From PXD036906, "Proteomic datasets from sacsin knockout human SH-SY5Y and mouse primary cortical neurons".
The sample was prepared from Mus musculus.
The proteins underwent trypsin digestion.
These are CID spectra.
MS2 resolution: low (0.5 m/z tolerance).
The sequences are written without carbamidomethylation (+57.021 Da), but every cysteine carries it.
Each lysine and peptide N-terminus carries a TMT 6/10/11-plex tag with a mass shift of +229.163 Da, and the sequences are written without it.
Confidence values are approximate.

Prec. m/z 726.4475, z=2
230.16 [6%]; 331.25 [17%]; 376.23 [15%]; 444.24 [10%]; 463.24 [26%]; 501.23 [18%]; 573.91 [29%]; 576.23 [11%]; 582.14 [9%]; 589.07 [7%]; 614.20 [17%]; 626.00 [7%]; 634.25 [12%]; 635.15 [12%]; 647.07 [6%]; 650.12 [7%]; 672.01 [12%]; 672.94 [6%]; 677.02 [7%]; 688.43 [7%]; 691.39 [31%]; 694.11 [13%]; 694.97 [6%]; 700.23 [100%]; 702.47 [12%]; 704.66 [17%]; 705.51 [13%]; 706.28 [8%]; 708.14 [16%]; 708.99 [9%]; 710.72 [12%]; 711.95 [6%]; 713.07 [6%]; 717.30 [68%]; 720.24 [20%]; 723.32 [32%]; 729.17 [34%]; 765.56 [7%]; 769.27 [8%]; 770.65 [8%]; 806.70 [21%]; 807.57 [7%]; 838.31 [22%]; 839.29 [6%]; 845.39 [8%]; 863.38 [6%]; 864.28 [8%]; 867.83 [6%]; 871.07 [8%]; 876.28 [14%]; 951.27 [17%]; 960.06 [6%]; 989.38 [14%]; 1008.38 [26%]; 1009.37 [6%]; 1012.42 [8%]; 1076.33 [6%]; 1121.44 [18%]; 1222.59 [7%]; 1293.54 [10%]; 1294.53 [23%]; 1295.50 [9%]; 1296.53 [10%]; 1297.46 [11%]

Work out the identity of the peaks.
y1: 376.23
y2: 463.24
y3: 576.23
y4: 723.32
y5: 838.31
y6: 951.27
y7: 1008.38
y8: 1121.44
b2: 444.24
b3: 501.23
b4: 614.20
b5: 729.17
b6: 876.28
b7: 989.38
b8: 1076.33
precursor-18^2+: 717.30
y5 iso1: 839.29
y7 iso1: 1009.37

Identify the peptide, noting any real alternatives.
TIGIDFLSK (firm)